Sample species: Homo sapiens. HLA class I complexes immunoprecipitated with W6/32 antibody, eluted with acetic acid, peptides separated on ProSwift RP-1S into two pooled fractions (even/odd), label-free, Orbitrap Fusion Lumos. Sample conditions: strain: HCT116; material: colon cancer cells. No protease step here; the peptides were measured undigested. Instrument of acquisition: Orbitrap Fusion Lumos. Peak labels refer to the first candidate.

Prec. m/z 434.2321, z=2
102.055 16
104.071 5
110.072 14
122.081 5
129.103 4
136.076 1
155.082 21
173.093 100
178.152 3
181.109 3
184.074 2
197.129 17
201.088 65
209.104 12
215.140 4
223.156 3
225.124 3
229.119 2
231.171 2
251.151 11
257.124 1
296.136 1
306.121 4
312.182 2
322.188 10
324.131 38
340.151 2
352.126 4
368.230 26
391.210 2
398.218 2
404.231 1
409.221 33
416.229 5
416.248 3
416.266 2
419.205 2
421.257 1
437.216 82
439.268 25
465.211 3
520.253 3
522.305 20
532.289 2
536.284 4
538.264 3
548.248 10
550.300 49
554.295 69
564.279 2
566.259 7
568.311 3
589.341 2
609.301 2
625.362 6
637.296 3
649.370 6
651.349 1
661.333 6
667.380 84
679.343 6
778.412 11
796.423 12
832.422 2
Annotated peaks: 231.17 [y2+], 368.23 [y3+], 439.27 [y4+], 554.30 [y5+], 667.38 [y6+], 796.42 [y7+], 201.09 [b2+], 637.30 [b6+], 421.26 [y4-H2O+], 536.28 [y5-H2O+], 649.37 [y6-H2O+], 778.41 [y7-H2O+], 173.09 [a2+], 609.30 [a6+], 181.11 [internal AH-CO], 209.10 [internal AH], 223.16 [internal HL-CO], 229.12 [internal ID], 251.15 [internal HL], 322.19 [internal AHL], 324.13 [internal DAH], 437.22 [internal IDAH], 102.06 [Imm-E], 110.07 [Imm-H]
Candidates, best first: {"AEIDAHLV": 0.99}
Formula: C38H62N10O13
Matched intensity: 70%
Bond coverage: 6 of 7
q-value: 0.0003
From protein: Proteasome subunit alpha type-6 (PSMA6, P60900)
Position in protein: 233-240
Order not shown by the fragments: L7-V8